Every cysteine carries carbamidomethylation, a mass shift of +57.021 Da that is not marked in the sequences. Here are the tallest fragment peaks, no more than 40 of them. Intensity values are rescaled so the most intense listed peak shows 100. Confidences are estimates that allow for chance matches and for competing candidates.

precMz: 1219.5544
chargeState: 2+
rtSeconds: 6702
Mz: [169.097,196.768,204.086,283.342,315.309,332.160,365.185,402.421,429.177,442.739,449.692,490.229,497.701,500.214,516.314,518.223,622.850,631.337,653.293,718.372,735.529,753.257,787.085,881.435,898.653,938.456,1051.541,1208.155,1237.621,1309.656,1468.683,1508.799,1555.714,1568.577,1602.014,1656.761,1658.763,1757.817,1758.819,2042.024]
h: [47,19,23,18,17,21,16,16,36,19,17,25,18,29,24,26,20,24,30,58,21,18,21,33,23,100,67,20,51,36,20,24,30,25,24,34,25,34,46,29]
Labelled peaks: y4 (516.31); y5 (631.34); y6 (718.37); y7 (881.44); y8 (938.46); y9 (1051.54); y10 (1237.62); y12 (1468.68); y13 (1555.71); y14 (1656.76); y15 (1757.82); b5 (518.22); b4-H2O (429.18); b5-H2O (500.21); a5 (490.23); internal PA (169.10); internal YPA (332.16); y15 13C (1758.82)
Sequence: EGYPAYTTSCAWLGYSDQQLK
Chance of being right: 0.99
Modified residues: only the fixed ones
Chemical formula: C109H156N26O36S
Calculated mass: 2437.0896 Da
Precursor mass error: +1.9 ppm
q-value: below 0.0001

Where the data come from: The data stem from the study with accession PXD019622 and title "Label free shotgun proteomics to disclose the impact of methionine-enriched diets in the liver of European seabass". The sample analysed here came from Dicentrarchus labrax. Protease: trypsin. Note that the instrument was Q Exactive.